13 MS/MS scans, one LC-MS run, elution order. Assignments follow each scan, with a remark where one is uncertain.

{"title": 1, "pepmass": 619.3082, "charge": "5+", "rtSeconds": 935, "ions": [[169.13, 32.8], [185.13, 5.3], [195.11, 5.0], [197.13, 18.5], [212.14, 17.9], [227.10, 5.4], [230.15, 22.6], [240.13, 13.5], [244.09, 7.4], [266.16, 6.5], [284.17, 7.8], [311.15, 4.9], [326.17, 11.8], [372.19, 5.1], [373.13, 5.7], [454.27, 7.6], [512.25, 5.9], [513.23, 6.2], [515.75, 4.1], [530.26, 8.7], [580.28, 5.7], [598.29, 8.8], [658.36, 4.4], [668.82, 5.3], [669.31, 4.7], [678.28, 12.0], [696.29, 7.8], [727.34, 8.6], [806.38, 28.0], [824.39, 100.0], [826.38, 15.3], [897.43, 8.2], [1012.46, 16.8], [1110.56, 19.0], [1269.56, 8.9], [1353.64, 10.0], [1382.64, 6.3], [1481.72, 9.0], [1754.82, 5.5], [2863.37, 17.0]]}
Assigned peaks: 169.13 PV-28 internal | 197.13 PV internal | 212.14 b2-18 | 227.10 PE internal | 230.15 b2 | 244.09 NE internal | 266.16 y2-18 | 284.17 y2 | 326.17 PVE internal | 372.19 EKN internal | 373.13 NEE internal | 454.27 KPVE internal | 580.28 y5-18 | 598.29 y5 | 668.82 y12-17^2+ | 678.28 PEENAH internal | 727.34 y6 | 806.38 y7-18 | 824.39 y7 | 1110.56 y10 | 1353.64 y12 | 1481.72 y13 | 2863.37 y25
Likeliest peptide: TKPVEKNEEADQEIKQDGTKPEENAHK (high, 90%)
PTMs: none | Precursor mass error: -0.4 ppm | Bonds covered: 8 of 26 | Observed mass: 3091.505 Da

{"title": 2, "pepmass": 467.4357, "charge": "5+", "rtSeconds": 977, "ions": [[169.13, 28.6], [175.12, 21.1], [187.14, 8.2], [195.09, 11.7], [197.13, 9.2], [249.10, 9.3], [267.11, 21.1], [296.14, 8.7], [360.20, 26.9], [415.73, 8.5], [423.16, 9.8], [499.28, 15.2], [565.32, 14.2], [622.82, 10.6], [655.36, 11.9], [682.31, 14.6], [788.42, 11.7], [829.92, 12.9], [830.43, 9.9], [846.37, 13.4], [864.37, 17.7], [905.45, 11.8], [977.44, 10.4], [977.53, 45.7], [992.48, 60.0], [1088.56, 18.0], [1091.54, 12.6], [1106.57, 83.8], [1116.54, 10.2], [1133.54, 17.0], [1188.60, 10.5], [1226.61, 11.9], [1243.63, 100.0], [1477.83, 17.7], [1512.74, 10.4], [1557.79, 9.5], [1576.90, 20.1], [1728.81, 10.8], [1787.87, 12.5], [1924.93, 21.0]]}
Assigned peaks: none
Likeliest peptide: unassigned
Observed mass: 2332.142 Da

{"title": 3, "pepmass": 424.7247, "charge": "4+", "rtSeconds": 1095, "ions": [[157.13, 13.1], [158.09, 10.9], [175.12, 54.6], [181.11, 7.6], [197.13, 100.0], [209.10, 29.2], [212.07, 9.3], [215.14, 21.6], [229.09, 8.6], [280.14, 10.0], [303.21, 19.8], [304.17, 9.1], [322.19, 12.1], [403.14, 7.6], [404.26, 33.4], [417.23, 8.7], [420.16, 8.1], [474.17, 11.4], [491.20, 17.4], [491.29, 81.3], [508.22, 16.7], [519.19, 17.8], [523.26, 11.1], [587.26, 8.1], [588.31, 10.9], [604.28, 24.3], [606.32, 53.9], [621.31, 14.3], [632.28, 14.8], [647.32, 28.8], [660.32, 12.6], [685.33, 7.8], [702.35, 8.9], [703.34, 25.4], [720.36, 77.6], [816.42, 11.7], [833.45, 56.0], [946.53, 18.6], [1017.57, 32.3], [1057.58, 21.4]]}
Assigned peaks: 158.09 y1-17 | 175.12 y1 | 181.11 AH-28 internal | 209.10 AH internal | 215.14 a2 | 229.09 NN internal | 280.14 AHA internal | 303.21 y2 | 322.19 HAI internal | 404.26 y3 | 417.23 y7^2+ | 491.29 y4 | 588.31 y5-18 | 606.32 y5 | 702.35 y6-18 | 703.34 y6-17 | 720.36 y6 | 816.42 y7-17 | 833.45 y7 | 946.53 y8 | 1017.57 y9
Likeliest peptide: EINNAHAILNDSTKR (very high, 99%)
PTMs: none | Precursor mass error: -0.2 ppm | Bonds covered: 9 of 14 | Observed mass: 1694.870 Da

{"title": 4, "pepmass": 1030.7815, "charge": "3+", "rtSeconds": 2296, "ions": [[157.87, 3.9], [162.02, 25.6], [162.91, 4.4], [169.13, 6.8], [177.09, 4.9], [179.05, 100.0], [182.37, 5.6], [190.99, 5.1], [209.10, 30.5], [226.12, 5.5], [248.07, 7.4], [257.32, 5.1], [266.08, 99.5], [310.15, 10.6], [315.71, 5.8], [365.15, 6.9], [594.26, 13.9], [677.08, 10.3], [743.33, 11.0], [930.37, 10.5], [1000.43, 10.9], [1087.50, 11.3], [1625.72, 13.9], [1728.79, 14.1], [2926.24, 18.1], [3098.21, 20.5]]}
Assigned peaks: 179.05 y1 | 209.10 b2 | 226.12 PQ internal | 248.07 y2-18 | 266.08 y2 | 310.15 b3 | 365.15 y3 | 594.26 b6-18 | 743.33 b7 | 1000.43 b10
Likeliest peptide: AHTSSQMEGATGGPVNDNQTRPQTMEVSC(cam) (high, 90%)
PTMs: carbamidomethylation on C29 | Precursor mass error: -0.3 ppm | Bonds covered: 7 of 28 | Observed mass: 3089.323 Da

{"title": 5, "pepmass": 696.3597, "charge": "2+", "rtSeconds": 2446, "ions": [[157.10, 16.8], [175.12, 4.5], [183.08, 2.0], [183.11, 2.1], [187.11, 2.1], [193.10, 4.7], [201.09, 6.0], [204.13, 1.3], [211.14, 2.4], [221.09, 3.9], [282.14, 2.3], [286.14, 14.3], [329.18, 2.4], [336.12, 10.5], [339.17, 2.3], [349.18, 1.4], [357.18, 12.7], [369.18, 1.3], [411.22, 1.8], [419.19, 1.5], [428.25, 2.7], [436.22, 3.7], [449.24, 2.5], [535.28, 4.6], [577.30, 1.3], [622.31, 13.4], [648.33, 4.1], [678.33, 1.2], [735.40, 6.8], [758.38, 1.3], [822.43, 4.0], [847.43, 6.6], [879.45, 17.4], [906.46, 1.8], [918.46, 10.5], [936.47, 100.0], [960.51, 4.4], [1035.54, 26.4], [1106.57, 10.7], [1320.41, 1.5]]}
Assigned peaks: 157.10 b2 | 175.12 y1 | 183.08 EA-18 internal | 187.11 SV internal | 201.09 EA internal | 286.14 b3 | 329.18 a4 | 339.17 b4-18 | 349.18 y3 | 357.18 b4 | 419.19 y4-17 | 436.22 y4 | 535.28 y5 | 622.31 y6 | 735.40 y7 | 822.43 y8 | 879.45 y9 | 918.46 y10-18 | 936.47 y10 | 1035.54 y11 | 1106.57 y12
Likeliest peptide: GVEAVGGSLSVSSSR (very high, 99%)
PTMs: none | Precursor mass error: -0.3 ppm | Bonds covered: 12 of 14 | Observed mass: 1390.705 Da

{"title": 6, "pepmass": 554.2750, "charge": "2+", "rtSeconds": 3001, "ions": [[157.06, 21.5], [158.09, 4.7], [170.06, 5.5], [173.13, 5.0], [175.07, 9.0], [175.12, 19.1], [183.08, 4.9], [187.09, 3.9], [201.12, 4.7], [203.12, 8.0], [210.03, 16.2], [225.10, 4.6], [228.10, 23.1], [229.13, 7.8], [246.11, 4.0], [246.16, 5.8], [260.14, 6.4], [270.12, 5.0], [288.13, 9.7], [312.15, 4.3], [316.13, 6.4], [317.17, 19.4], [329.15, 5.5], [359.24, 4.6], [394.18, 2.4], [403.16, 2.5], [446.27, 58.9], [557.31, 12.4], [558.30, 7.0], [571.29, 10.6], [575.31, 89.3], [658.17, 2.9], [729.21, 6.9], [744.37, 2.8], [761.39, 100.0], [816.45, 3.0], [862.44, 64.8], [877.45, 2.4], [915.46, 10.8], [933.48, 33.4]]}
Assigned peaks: 157.06 b2-18 | 158.09 y1-17 | 173.13 SL-28 internal | 175.07 b2 | 175.12 y1 | 201.12 SL internal | 228.10 b3-18 | 229.13 y2-17 | 246.11 b3 | 246.16 y2 | 260.14 TW-28 internal | 270.12 TW-18 internal | 288.13 TW internal | 316.13 WE internal | 329.15 b4-18 | 359.24 y3 | 403.16 WES internal | 446.27 y4 | 557.31 y5-18 | 575.31 y5 | 744.37 y6-17 | 761.39 y6 | 862.44 y7 | 915.46 y8-18 | 933.48 y8
Likeliest peptide: SSATWESLAR (very high, 99%)
PTMs: none | Precursor mass error: -0.2 ppm | Bonds covered: 8 of 9 | Observed mass: 1106.535 Da

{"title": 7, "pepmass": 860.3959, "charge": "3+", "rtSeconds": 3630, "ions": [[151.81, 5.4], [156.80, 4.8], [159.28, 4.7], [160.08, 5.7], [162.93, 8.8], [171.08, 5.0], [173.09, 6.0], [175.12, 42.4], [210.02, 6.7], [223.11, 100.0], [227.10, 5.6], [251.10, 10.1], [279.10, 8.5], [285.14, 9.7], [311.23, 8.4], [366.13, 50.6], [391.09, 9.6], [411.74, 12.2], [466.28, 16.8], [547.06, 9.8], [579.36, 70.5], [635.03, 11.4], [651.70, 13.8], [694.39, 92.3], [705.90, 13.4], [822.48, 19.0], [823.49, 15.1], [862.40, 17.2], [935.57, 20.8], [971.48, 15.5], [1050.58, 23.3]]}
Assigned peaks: 173.09 AT internal | 175.12 y1 | 223.11 a2 | 251.10 b2 | 279.10 YD internal | 285.14 HF internal | 366.13 b3 | 391.09 C(cam)DD internal | 411.74 y6^2+ | 466.28 y3 | 579.36 y4 | 694.39 y5 | 822.48 y6 | 935.57 y7 | 1050.58 y8
Likeliest peptide: SYDATTHFETTC(cam)DDIKDIYKR (high, 90%)
PTMs: carbamidomethylation on C12 | Precursor mass error: +0.5 ppm | Bonds covered: 9 of 20 | Observed mass: 2578.166 Da

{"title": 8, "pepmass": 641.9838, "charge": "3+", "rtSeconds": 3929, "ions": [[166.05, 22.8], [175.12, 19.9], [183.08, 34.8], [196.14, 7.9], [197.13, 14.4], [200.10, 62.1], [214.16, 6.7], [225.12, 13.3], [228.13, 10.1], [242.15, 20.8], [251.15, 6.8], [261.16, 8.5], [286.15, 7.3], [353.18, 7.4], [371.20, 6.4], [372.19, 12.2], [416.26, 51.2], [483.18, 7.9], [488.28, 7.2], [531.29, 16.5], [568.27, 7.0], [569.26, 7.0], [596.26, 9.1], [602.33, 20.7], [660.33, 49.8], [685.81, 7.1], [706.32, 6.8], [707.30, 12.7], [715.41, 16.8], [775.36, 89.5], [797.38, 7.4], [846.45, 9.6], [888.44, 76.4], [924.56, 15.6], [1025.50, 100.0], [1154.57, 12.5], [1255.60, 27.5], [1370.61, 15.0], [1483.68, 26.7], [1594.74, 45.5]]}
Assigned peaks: 175.12 y1 | 183.08 b2-17 | 200.10 b2 | 214.16 QI-28 internal | 242.15 QI internal | 251.15 HI internal | 286.15 y2-17 | 416.26 y3 | 483.18 DTEH internal | 531.29 y4 | 569.26 y9-17^2+ | 660.33 y5 | 685.81 y11^2+ | 775.36 y6 | 797.38 y13-18^2+ | 888.44 y7 | 1025.50 y8 | 1255.60 y10 | 1370.61 y11 | 1594.74 y13-17
Likeliest peptide: AQIQLDTEHIDEDIQR (very high, 99%)
PTMs: none | Precursor mass error: -2.0 ppm | Bonds covered: 10 of 15 | Observed mass: 1922.930 Da
Probably mixed in: MSMKEVDEQMLNVQNK (3+, m/z 641.97): 261.16 y2 | 488.28 y4 | 602.33 y5 | 706.32 b6 | 715.41 y6 | 846.45 y7

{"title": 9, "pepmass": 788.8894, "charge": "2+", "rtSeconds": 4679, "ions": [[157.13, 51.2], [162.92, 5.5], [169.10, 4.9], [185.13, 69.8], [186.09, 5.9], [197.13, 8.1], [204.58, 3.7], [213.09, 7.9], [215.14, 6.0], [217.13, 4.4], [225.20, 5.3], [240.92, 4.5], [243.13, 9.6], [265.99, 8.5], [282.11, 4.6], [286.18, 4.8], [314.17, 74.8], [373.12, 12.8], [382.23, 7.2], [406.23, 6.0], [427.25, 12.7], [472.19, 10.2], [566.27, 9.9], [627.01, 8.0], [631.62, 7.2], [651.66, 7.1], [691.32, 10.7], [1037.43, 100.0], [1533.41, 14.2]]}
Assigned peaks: 157.13 a2 | 185.13 b2 | 213.09 PD internal | 215.14 LE-28 internal | 243.13 LE internal | 286.18 a3 | 314.17 b3 | 373.12 PDC(cam) internal | 406.23 y4 | 427.25 b4 | 472.19 PDC(cam)V internal | 566.27 y5 | 1037.43 y9
Likeliest peptide: ALEILPDC(cam)VC(cam)TSAK (high, 90%)
PTMs: carbamidomethylation on C8 and carbamidomethylation on C10 | Precursor mass error: +0.4 ppm | Bonds covered: 6 of 13 | Observed mass: 1575.764 Da

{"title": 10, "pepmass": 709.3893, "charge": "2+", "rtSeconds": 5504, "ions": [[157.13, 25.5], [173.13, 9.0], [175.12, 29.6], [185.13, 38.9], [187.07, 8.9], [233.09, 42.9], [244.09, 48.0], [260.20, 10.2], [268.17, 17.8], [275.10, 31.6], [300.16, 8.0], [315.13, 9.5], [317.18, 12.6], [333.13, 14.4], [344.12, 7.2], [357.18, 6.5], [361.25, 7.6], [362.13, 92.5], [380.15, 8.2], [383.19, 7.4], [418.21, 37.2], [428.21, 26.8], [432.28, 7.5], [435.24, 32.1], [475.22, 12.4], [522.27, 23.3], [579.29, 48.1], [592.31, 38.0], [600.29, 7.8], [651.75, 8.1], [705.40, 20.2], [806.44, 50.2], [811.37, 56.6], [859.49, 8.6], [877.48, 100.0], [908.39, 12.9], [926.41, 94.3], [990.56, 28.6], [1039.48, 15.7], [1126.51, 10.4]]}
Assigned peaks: 157.13 a2 | 185.13 b2 | 260.20 y2 | 300.16 b3 | 315.13 ADQ internal | 357.18 DQL internal | 361.25 y3 | 428.21 b4 | 432.28 y4 | 592.31 y5 | 705.40 y6 | 806.44 y7 | 877.48 y8 | 990.56 y9
Likeliest peptide: LADQLATLC(cam)ATLK (very high, 99%)
PTMs: carbamidomethylation on C9 | Precursor mass error: -0.4 ppm | Bonds covered: 10 of 12 | Observed mass: 1416.764 Da

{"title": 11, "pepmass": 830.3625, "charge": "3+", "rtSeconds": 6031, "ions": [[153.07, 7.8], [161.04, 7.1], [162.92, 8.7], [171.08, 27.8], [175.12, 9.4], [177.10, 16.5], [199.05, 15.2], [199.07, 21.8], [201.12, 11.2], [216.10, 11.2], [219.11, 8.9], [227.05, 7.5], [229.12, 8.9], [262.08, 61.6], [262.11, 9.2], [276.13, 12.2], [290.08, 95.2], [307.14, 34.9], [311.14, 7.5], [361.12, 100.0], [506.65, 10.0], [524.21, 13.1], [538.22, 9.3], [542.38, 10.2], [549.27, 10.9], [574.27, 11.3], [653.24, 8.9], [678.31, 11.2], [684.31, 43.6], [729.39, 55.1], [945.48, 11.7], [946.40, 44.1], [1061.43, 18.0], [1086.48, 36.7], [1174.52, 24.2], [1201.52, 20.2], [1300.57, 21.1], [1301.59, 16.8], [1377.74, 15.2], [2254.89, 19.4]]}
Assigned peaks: 201.12 VE-28 internal | 216.10 NT internal | 219.11 AF internal | 229.12 VE internal | 262.08 a2 | 276.13 AFG internal | 290.08 b2 | 307.14 y2 | 361.12 b3 | 549.27 y4 | 678.31 y5 | 1086.48 y9 | 1201.52 y10 | 1300.57 y11
Likeliest peptide: C(cam)EAFGFNTYVVDGHDVEELC(cam)K (high, 90%)
PTMs: carbamidomethylation on C1 and carbamidomethylation on C20 | Precursor mass error: -0.7 ppm | Bonds covered: 8 of 20 | Observed mass: 2488.066 Da

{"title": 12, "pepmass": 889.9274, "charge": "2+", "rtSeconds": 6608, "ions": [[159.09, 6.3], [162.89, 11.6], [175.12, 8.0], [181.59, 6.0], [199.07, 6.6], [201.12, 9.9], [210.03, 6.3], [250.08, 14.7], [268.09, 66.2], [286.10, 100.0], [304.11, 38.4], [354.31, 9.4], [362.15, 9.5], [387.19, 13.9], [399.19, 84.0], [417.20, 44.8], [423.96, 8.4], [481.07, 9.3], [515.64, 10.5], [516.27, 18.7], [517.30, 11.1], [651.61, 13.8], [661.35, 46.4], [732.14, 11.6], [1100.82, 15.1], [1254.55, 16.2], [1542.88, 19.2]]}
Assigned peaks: 199.07 b2-18 | 201.12 SL internal | 286.10 b3-18 | 304.11 b3 | 387.19 y3-17 | 399.19 b4-18 | 417.20 b4 | 516.27 b5 | 517.30 y4 | 661.35 y6
Likeliest peptide: (ac)-SSSLVVC(cam)EVDGSLQEK (high, 90%)
PTMs: acetylation on the N-terminus and carbamidomethylation on C7 | Precursor mass error: -0.1 ppm | Bonds covered: 5 of 15 | Observed mass: 1777.840 Da

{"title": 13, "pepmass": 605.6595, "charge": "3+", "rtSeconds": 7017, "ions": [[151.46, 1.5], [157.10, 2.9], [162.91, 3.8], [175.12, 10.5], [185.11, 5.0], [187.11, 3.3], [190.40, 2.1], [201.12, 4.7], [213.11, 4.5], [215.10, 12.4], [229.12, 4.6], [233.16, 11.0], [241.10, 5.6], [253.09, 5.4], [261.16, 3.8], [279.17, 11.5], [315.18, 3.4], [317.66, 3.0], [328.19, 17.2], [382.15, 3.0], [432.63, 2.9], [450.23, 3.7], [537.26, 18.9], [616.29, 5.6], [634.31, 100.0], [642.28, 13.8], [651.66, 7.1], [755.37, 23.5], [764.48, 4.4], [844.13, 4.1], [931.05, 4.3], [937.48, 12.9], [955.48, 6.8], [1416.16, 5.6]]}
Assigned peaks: 175.12 y1 | 201.12 LS internal | 233.16 FL-28 internal | 253.09 HD internal | 261.16 FL internal | 317.66 y6^2+ | 450.23 y4 | 537.26 y5 | 616.29 y6-18 | 634.31 y6 | 642.28 b5 | 755.37 b6 | 937.48 b8-18 | 955.48 b8
Likeliest peptide: IEHDFLLSLLPSSSTR (high, 90%)
PTMs: none | Precursor mass error: -0.4 ppm | Bonds covered: 7 of 15 | Observed mass: 1813.957 Da

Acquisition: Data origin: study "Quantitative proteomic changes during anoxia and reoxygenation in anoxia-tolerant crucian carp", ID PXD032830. The sample: organism: Carassius carassius. The protease used was trypsin. Spectra were acquired on Q Exactive.